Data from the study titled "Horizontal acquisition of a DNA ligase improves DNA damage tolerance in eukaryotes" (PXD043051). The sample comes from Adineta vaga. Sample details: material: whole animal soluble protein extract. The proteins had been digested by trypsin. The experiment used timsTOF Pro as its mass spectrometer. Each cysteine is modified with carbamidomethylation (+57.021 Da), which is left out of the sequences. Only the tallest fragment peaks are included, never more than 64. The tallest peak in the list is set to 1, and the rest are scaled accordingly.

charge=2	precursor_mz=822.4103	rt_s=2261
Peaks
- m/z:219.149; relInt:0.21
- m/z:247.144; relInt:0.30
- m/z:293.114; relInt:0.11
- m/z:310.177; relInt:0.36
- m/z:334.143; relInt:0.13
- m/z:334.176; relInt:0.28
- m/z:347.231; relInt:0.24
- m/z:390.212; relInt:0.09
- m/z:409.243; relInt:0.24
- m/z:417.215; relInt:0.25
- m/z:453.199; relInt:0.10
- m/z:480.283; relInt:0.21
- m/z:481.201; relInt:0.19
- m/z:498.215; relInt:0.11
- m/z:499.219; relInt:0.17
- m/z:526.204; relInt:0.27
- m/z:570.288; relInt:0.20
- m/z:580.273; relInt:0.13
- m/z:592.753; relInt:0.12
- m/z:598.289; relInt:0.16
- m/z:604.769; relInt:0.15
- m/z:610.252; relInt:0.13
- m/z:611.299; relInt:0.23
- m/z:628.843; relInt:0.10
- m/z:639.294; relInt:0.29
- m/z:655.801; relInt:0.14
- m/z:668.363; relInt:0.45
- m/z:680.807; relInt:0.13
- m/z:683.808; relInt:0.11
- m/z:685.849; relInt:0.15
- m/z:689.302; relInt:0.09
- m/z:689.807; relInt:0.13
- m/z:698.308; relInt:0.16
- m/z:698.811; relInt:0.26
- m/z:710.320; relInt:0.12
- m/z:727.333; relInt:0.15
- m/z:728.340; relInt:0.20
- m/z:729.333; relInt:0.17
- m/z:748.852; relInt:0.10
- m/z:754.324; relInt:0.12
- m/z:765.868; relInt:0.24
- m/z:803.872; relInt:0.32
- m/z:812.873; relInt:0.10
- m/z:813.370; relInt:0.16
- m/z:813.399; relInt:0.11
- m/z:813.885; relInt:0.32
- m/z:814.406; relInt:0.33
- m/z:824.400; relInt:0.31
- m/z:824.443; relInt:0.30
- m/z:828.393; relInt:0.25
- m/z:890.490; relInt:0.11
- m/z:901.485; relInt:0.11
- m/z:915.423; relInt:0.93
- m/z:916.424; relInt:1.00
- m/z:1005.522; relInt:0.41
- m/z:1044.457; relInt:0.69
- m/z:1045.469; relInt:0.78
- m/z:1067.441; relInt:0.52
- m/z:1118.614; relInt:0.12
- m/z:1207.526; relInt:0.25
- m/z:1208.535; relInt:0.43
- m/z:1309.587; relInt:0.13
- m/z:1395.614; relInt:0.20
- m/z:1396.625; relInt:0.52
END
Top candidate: LCDHIDNTQSLSLK (0.99)
Elemental formula: C68H114N20O25S
Matched intensity: 18%
Bond coverage: 7 of 13
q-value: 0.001
Residues whose order the peaks leave open: D3-H4, N7-S10, S12-K14
Marked peaks:
- 347.231: y3 +SLK
- 890.490: y8
- 1005.522: y9 +D
- 1118.614: y10 +I
- 685.849: y12++ +DH
- 765.868: y13++ +C
- 526.204: b4
- 639.294: b5 +I
- 754.324: b6 +D
- 592.753: b10++
- 683.808: b12-H2O++
- 498.215: a4
- 611.299: a5
- 813.399: precursor-H2O++
- 813.885: precursor-NH3++
Probably mixed in: FVSTYESCSTAVYK, charge 2, m/z 821.38; its peaks: b2 247.144, y2 310.177, b3 334.176, y3 409.243, y4 480.283, b5 598.289, y6 668.363, b6 727.333, y7 828.393, y8 915.423, y10 1207.526, y12 1395.614